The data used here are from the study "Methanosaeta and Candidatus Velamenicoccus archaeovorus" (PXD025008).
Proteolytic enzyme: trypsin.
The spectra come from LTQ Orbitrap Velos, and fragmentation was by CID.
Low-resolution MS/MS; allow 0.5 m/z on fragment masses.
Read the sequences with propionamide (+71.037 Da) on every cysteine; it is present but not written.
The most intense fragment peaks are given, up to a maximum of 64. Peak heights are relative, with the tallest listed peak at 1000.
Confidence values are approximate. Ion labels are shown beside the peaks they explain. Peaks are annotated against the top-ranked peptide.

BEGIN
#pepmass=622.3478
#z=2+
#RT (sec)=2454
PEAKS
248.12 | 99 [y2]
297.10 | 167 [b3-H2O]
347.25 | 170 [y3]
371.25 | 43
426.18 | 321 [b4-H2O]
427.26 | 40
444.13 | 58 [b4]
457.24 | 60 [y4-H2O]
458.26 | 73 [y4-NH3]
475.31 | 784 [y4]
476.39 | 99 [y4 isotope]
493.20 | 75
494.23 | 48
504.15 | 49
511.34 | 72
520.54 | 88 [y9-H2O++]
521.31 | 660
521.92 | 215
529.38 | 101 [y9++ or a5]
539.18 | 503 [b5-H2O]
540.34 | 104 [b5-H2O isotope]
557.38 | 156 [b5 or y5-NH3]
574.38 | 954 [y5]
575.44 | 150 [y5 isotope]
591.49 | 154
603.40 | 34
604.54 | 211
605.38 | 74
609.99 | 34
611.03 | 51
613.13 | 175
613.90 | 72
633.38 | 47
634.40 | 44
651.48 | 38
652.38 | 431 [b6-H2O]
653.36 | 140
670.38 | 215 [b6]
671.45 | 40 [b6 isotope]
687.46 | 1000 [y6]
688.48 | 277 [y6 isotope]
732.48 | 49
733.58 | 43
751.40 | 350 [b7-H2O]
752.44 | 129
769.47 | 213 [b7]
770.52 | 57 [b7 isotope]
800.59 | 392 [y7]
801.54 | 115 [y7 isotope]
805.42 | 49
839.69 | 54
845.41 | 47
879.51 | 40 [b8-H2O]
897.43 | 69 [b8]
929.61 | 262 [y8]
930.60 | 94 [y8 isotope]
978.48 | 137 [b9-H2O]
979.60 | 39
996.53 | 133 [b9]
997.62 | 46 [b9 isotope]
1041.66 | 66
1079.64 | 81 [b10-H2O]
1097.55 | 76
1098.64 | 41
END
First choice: EGQELLVQVTK
Confidence: 99%
Next best: none
Elemental formula: C54H94N14O19
Error: -0.7 ppm
Matched intensity: 73%
Backbone bonds with an ion: 7 of 10
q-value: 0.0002
Precursor neutral mass: 1242.681 Da
Residues whose order the peaks leave open: E1-Q3, T10-K11